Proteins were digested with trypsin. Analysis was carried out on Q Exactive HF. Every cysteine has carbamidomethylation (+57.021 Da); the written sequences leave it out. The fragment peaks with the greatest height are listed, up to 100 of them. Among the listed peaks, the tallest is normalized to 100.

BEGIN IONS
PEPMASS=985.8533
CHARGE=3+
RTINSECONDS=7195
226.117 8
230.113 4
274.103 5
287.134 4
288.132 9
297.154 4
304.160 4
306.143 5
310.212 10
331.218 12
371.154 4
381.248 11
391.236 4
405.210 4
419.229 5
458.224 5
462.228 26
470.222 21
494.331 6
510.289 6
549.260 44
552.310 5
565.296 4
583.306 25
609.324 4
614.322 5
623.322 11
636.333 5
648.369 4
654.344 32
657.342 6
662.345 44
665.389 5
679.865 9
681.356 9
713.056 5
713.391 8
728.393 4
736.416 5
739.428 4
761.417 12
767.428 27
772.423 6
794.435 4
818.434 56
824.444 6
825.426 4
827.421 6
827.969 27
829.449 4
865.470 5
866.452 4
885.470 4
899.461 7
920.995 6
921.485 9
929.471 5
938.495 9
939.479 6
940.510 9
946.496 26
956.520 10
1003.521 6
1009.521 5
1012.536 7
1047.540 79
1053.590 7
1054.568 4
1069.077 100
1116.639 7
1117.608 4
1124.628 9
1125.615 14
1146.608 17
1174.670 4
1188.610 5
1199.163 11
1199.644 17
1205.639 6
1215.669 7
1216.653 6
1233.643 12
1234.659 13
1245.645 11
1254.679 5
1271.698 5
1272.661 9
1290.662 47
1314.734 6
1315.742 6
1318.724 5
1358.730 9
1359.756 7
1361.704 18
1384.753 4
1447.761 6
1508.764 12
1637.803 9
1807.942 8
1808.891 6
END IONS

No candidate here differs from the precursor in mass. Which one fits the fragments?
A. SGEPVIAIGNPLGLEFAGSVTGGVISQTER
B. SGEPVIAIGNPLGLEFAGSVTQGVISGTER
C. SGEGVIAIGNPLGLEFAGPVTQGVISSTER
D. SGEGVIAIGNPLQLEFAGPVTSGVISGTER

It is B, SGEPVIAIGNPLGLEFAGSVTQGVISGTER.

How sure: 99%
Annotated peaks:
y2 304.160
y3 405.210
y4 462.228
y5 549.260
y6 662.345
y7 761.417
y8 818.434
y9 946.496
y10 1047.540
y11 1146.608
y12 1233.643
y13 1290.662
y14 1361.704
y14 2+ 681.356
y15 1508.764
y16 1637.803
y18 1807.942
y20 2+ 1009.521
b3 274.103
b4 371.154
b5 470.222
b6 583.306
b7 654.344
b8 767.428
b9 824.444
b10 938.495
b13 1205.639
b14 1318.724
b15 1447.761
y2-NH3 287.134
y9-NH3 929.471
y13-H2O 1272.661
y25-H2O 2+ 1234.659
b6-H2O 565.296
b7-H2O 636.333
b13-NH3 1188.610
a8 739.428
int TQ 230.113
int PVI 310.212
int PVIA 381.248
int PVIAI 494.331
int PLGLE 510.289